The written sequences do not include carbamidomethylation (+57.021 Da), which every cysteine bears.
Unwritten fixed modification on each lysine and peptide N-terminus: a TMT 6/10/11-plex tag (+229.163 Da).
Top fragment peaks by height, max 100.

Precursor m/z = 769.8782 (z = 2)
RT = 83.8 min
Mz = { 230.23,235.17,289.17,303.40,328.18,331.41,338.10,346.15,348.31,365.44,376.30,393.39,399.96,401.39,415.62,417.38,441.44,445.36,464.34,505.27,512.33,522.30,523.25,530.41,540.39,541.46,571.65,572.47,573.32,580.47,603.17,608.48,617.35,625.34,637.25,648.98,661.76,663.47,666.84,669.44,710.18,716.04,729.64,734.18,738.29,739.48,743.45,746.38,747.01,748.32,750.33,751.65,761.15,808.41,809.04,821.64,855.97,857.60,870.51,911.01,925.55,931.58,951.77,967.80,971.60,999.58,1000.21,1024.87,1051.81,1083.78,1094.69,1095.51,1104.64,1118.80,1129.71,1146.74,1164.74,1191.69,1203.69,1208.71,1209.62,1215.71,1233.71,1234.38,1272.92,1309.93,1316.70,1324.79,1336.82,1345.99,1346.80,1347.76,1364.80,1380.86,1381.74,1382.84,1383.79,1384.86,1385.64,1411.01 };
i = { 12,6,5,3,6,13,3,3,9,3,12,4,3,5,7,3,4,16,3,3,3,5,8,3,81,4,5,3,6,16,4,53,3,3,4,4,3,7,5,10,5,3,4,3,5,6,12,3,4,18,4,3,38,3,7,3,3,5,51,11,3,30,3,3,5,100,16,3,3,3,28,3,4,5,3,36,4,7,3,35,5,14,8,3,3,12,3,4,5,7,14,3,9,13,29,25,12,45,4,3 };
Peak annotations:
mz,ion
393.39,y3 +SMR
540.39,y4 +F
669.44,y5 +E
931.58,y7 +YV
1094.69,y8 +Y
1208.71,y9 +N
331.41,b1 +T
445.36,b2 +N
608.48,b3 +Y
870.51,b5 +YV
999.58,b6 +E
1146.74,b7 +F
1233.71,b8 +S
1364.80,b9 +M
376.30,y3-NH3
1191.69,y9-NH3
1129.71,b7-NH3
1215.71,b8-H2O
1346.80,b9-H2O
303.40,a1
417.38,a2
580.47,a3
743.45,a4
971.60,a6
1336.82,a9
761.15,p-H2O++
541.46,y4 iso1
1095.51,y8 iso1
1209.62,y9 iso1
Best candidate: TNYYVEFSMR (prob. 99%)
Modified residues: only the fixed ones
Monoisotopic mass: 1537.7438 Da
Precursor mass error: -1.3 ppm
Intensity explained: 58%
Bond coverage: 8 of 9
Organism: Mus musculus
Neutral mass: 1537.742 Da
Order not fixed by the main ion series: Y4-V5

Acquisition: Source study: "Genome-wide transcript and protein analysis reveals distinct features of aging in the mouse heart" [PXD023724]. The sample analysed here came from Mus musculus. Sample conditions: strain: Diversity Outbred; material: heart; mixed in run: 10 mice of ages 6, 12 and 18 months, both sexes. Proteins were subjected to digestion with trypsin. Recorded with CID fragmentation (instrument: Orbitrap Fusion). The fragment scans are low resolution (about ±0.5 m/z).